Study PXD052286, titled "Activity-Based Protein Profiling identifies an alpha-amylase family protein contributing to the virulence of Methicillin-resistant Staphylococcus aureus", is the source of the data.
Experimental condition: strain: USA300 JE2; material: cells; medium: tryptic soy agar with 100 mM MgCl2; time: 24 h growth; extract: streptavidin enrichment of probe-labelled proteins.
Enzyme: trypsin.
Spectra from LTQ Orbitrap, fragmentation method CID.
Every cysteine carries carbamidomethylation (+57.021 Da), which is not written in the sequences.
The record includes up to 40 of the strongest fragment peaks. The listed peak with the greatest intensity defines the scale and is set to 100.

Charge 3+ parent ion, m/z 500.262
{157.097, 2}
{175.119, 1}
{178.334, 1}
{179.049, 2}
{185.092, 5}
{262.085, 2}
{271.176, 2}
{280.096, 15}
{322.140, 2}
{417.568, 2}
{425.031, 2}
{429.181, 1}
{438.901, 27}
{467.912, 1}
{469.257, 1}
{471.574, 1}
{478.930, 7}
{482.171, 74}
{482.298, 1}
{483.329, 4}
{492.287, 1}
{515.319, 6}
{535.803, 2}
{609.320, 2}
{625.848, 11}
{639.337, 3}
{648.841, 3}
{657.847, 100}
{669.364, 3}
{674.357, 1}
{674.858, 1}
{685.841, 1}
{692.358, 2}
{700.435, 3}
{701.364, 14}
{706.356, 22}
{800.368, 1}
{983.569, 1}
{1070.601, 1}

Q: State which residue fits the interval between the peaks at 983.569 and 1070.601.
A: Between the peaks lies a gap of 87.032, matching serine (S), for which the residue mass is 87.032.

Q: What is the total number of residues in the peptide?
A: 14 residues.

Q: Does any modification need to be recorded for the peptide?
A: Yes, this peptide has oxidation on M4.

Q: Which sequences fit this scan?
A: PSPM(+15.99)SPWGKPTLGK
Estimated confidence: 0.99

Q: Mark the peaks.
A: 157.097 a2, 185.092 b2, 429.181 b4, 438.901 y12^3, 467.912 y13^3, 469.257 PWGK internal, 478.930 parent-64^3, 492.287 y9^2, 515.319 y5, 535.803 y10^2, 609.320 y11^2, 625.848 y12-64^2, 648.841 y12-18^2, 657.847 y12^2, 669.364 y13-64^2, 692.358 y13-18^2, 700.435 y7, 701.364 y13^2, 983.569 y9, 1070.601 y10